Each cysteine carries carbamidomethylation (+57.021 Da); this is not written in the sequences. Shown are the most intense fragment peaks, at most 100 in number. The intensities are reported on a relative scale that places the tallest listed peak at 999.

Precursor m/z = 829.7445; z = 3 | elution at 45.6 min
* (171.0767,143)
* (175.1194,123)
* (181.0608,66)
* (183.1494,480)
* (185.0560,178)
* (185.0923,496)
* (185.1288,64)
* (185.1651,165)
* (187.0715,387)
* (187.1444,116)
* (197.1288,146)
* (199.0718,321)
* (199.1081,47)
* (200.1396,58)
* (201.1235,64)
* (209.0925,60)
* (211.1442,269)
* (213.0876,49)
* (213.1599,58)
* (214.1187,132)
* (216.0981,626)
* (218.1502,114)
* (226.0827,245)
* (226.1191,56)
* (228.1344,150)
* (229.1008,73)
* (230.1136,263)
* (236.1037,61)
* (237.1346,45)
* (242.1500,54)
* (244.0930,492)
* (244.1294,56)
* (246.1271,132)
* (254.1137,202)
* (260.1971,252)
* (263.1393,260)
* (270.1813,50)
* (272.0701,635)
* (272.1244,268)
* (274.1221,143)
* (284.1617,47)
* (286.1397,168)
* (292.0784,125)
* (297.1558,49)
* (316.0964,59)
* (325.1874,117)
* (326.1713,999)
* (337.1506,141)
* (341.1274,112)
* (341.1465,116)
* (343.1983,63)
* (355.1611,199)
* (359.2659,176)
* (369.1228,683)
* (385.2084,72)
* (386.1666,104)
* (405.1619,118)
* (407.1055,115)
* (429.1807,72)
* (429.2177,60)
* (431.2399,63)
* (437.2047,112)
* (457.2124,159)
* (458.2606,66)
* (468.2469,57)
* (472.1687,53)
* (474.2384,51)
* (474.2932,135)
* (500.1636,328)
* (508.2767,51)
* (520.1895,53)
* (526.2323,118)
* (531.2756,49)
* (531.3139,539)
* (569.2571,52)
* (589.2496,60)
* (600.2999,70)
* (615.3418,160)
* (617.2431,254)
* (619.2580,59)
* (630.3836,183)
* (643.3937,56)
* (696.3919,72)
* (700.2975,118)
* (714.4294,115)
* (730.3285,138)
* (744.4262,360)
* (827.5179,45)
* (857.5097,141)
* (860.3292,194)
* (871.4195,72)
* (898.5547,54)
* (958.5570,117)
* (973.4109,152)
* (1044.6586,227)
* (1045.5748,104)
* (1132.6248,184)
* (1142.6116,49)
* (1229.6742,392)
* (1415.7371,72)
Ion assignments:
m/z 260.1971: y2
m/z 359.2659: y3
m/z 474.2932: y4
m/z 531.3139: y5
m/z 630.3836: y6
m/z 744.4262: y7
m/z 857.5097: y8
m/z 958.5570: y9
m/z 1132.6248: y11
m/z 1229.6742: y12
m/z 615.3418: y12^2+
m/z 1415.7371: y14
m/z 244.0930: b2
m/z 341.1465: b3
m/z 569.2571: b5
m/z 700.2975: b6
m/z 860.3292: b7
m/z 973.4109: b8
m/z 226.0827: b2-H2O
m/z 437.2047: b4-NH3
m/z 216.0981: a2
m/z 254.1137: int. PSS-H2O
m/z 270.1813: int. IVG
m/z 272.1244: int. PSS
m/z 286.1397: int. VGE
m/z 326.1713: int. PID
m/z 385.2084: int. GDVI
m/z 386.1666: int. NVGD
m/z 405.1619: int. MCI
m/z 407.1055: int. DMC
m/z 457.2124: int. PIDM
m/z 520.1895: int. IDMC
m/z 600.2999: int. PSSTLN
m/z 617.2431: int. PIDMC
m/z 730.3285: int. PIDMCI
Best hit: NEPIDMCIVGEPSSTLNVGDVIK
Match probability: 0.99
Bonds covered: 17 of 22
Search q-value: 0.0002
Protein's organism: Vibrio anguillarum
Neutral mass: 2486.212 Da

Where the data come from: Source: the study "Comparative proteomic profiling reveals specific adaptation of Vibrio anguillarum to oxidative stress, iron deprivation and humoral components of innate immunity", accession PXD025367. The sample was obtained from Vibrio anguillarum. The digestion used trypsin. These are HCD spectra acquired on Q Exactive.